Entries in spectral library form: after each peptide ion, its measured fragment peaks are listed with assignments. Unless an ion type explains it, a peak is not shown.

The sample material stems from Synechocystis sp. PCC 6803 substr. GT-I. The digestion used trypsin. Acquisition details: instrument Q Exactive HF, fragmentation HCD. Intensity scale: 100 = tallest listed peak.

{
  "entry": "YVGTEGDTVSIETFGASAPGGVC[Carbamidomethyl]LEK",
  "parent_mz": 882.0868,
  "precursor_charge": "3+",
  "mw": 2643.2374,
  "Mz": [235.144, 263.139, 306.145, 430.221, 471.202, 549.270, 584.288, 705.361, 722.299, 762.381, 859.434, 904.405, 922.415, 930.471, 991.438, 1009.447, 1017.504, 1088.538, 1104.519, 1122.530, 1145.562, 1251.574, 1292.632, 1334.613],
  "intensity": [12, 7, 4, 22, 4, 10, 4, 5, 4, 9, 100, 8, 10, 15, 9, 6, 20, 7, 5, 4, 19, 6, 4, 11],
  "ion": ["a2", "b2", "int TFG", "y8++", "int PGGVC[Carbamidomethyl]", "y4", "int PGGVC[Carbamidomethyl]L", "y6", "b7", "y7", "y8", "b9-H2O", "b9", "y9", "b10-H2O", "b10", "y10", "y11", "b11-H2O", "b11", "y12", "b12", "y13", "b13-H2O"]
}
Certainty: firm, 99%

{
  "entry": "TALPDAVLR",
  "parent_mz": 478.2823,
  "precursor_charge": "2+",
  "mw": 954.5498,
  "Mz": [70.066, 72.081, 74.061, 86.097, 145.097, 173.092, 175.119, 213.087, 268.166, 284.124, 286.176, 288.203, 335.698, 383.192, 387.272, 392.240, 458.309, 573.336, 653.363, 670.389, 783.473],
  "intensity": [18, 6, 6, 89, 36, 91, 11, 4, 3, 3, 8, 3, 65, 3, 2, 10, 27, 16, 3, 100, 7],
  "ion": ["imm P", "imm V", "a1", "imm L/I", "a2", "b2", "y1", "int PD", "b3-H2O", "int PDA", "b3", "y2", "y6++", "int PDAV", "y3", "y7++", "y4", "y5", "y6-NH3", "y6", "y7"]
}
Certainty: firm, 99%

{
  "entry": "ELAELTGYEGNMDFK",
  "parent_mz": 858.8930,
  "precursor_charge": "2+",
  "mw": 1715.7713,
  "Mz": [129.102, 147.113, 201.087, 215.139, 225.123, 243.134, 294.181, 296.161, 314.171, 344.182, 409.208, 415.219, 425.203, 443.214, 540.249, 639.334, 711.313, 840.356, 1003.419, 1060.441, 1161.489, 1274.573, 1403.615, 1474.651],
  "intensity": [7, 14, 53, 66, 11, 45, 23, 26, 45, 7, 15, 11, 24, 28, 9, 8, 34, 29, 22, 84, 100, 40, 17, 18],
  "ion": ["y1-H2O", "y1", "int AE", "a2", "b2-H2O", "b2", "y2", "b3-H2O", "b3", "int ELT", "y3", "a4", "b4-H2O", "b4", "y4", "b6-H2O", "y6", "y7", "y8", "y9", "y10", "y11", "y12", "y13"]
}
Certainty: firm, 99%

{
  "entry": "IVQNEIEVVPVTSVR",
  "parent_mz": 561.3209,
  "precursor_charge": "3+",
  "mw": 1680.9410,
  "Mz": [169.134, 175.119, 185.165, 197.129, 213.160, 216.098, 244.093, 320.692, 329.698, 341.218, 357.177, 372.151, 462.267, 567.276, 584.303, 641.362, 658.388, 697.386, 798.437, 809.405, 826.431, 856.523, 908.472, 925.498, 985.565],
  "intensity": [10, 6, 4, 7, 2, 7, 3, 3, 28, 2, 3, 3, 18, 2, 10, 2, 100, 5, 2, 6, 16, 4, 3, 6, 2],
  "ion": ["int VP-CO", "y1", "a2", "int VP", "b2", "int NE-CO", "int NE", "y6-H2O++", "y6++", "b3", "int NEI", "int QNE", "y4", "b5-NH3", "b5", "y6-NH3", "y6", "b6", "a7", "b7-NH3", "b7", "y8", "b8-NH3", "b8", "y9"]
}
Certainty: firm, 99%